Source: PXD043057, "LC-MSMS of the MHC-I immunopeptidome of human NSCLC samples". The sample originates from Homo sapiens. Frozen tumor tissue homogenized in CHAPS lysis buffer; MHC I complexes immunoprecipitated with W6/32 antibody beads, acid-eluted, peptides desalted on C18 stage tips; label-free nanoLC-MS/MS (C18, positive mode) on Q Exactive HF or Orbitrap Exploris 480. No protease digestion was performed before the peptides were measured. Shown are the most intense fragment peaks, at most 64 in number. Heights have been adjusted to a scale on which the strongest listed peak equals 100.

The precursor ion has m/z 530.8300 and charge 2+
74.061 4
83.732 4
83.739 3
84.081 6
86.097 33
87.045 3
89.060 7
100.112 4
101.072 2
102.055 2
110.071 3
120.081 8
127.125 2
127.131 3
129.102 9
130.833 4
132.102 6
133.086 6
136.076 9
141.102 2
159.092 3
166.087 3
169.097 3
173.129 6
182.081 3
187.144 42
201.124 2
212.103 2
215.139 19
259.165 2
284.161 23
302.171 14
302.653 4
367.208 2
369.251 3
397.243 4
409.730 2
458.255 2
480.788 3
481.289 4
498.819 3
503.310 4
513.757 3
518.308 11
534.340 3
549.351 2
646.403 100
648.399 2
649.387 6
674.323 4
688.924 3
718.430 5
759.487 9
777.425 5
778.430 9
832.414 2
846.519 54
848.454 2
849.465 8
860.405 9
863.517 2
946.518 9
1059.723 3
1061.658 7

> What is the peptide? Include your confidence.
TLSIPFVRK [99%]

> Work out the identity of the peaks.
74.061  a1
84.081  immonium K-NH3
86.097  immonium L/I
120.081  immonium F
129.102  y1-H2O
173.129  int. LS-CO
187.144  a2
201.124  int. LS
215.139  b2
284.161  b3-H2O
302.171  b3
397.243  b4-H2O
549.351  y4
646.403  y5
759.487  y6
846.519  y7

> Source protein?
Engulfment and cell motility protein 3 (ELMO3, Q96BJ8), residues 163 to 171.